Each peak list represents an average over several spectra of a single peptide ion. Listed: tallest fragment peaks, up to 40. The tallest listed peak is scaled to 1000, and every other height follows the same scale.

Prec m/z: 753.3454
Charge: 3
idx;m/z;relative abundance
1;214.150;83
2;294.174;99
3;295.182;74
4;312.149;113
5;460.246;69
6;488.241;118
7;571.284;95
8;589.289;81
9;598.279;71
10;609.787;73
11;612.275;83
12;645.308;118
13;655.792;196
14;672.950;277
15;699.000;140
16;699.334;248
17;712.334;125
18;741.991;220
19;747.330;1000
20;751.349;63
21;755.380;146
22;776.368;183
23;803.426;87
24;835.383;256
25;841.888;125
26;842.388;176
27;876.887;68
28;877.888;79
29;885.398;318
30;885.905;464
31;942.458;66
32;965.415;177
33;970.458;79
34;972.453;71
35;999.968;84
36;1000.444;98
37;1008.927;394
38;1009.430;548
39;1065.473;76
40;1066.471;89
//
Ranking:
1) QISC(+57.02)SMQLSNHTDDYIAFK, 0.99
Molecular formula: C96H148N26O33S2
Matched intensity: 66%
Residues the ladder does not order: N10-H11, T12-A17, F18-K19
Peak annotations:
ion	m/z
y2 +FK	294.174
y8	972.453
y10++ +NH	612.275
y11++ +S	655.792
y12++ +L	712.334
y13++ +Q	776.368
y14++ +M	841.888
y15++ +S	885.398
y16++ +C(+57.02)	965.415
y17++ +S	1008.927
y17+++	672.950
y18++ +I	1065.473
y15-NH3++	876.887
b3-NH3	312.149
a2	214.150
precursor-H2O+++	747.330
y14++ isotope	842.388
y15++ isotope	885.905
y17++ isotope	1009.430

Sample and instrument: The sample was sourced from Zea mays. Fragmentation | CID.